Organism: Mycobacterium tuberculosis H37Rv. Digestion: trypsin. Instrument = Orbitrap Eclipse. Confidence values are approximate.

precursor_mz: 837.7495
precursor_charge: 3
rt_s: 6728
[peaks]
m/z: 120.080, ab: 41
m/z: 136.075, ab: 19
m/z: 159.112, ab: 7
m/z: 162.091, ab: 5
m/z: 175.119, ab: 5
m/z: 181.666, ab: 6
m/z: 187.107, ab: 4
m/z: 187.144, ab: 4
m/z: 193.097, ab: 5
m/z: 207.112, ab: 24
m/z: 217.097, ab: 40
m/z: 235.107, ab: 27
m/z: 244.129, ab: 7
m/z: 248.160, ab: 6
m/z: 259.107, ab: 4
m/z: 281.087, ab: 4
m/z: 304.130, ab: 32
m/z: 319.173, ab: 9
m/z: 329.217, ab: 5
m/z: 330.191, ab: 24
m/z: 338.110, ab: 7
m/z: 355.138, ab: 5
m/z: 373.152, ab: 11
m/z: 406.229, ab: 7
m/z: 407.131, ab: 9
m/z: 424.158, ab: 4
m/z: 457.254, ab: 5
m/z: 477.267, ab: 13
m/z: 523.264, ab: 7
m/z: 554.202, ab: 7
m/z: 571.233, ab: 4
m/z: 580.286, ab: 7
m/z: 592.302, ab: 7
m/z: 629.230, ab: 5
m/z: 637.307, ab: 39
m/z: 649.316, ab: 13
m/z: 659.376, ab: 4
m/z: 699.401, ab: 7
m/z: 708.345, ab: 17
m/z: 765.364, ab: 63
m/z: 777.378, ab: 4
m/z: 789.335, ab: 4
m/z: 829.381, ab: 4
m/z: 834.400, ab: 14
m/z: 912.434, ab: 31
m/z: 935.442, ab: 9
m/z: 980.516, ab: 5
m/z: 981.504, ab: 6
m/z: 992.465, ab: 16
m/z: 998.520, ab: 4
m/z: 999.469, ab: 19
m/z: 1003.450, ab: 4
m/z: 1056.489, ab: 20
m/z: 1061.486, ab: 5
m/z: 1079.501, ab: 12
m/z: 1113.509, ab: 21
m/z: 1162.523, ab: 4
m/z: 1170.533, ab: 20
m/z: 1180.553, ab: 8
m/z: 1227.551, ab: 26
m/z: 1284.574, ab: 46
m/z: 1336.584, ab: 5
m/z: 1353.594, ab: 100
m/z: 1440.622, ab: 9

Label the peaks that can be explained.
mz,ion
248.160,y2
406.229,y4
477.267,y5
592.302,y6
649.316,y7
777.378,y8
834.400,y9
935.442,y10
992.465,y11
1079.501,y12
1180.553,y13
187.107,b2
244.129,b3
998.520,b11
1061.486,y12-H2O
1162.523,y13-H2O
980.516,b11-H2O
981.504,b11-NH3
159.112,a2
136.075,Y immonium

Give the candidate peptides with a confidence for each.
* SVGLGNVNGVTLGYTSGTGQGN[Deamidated]ASATK	98%

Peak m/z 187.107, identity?
The peak at m/z 187.107 is b2: the first 2 residues (SV), charge 1+.

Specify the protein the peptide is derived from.
Lipoprotein LpqH (lpqH, P9WK61), residues 99 to 125.

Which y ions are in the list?
y2, y4, y5, y6, y7, y8, y9, y10, y11, y12 and y13.

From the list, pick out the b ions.
b2, b3 and b11.